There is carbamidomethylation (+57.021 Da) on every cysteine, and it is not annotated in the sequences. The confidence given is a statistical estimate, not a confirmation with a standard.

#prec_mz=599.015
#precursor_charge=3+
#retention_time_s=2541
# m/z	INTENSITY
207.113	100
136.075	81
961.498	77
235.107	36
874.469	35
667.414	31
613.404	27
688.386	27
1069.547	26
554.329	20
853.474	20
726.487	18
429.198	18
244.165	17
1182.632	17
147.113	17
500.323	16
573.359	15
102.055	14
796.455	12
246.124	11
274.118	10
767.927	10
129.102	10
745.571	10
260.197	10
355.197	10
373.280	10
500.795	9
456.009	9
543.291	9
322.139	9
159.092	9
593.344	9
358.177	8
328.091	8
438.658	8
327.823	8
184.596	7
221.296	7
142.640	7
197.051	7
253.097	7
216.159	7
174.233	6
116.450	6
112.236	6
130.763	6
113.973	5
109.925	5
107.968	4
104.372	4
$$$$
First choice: (ac)-IRELLEGSELIKQPK (prob. 60%)
Matched peaks: imm. E = 102.055; y1-H2O = 129.102; y1 = 147.113; y2 = 244.165; y3-NH3 = 355.197; y4 = 500.323; b4 = 554.329; p-NH3+++ = 593.344; y5 = 613.404; b5 = 667.414; y6 = 726.487; b13-NH3++ = 767.927; b6 = 796.455; b7 = 853.474; b9 = 1069.547; b10 = 1182.632

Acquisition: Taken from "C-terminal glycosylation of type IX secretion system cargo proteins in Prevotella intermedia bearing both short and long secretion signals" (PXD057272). Taxon: Prevotella intermedia ATCC 25611 = DSM 20706. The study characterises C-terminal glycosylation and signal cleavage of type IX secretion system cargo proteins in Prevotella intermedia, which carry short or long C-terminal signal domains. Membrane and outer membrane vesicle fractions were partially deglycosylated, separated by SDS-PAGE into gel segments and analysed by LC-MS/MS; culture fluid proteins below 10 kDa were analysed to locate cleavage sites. Sample details: strain: ATCC 25611; medium: brain-heart infusion and tryptic soy broth with hemin, vitamin K and cysteine; time: 24 h growth. Proteolytic enzyme: trypsin. Mass spectrometer used: Orbitrap Fusion Lumos.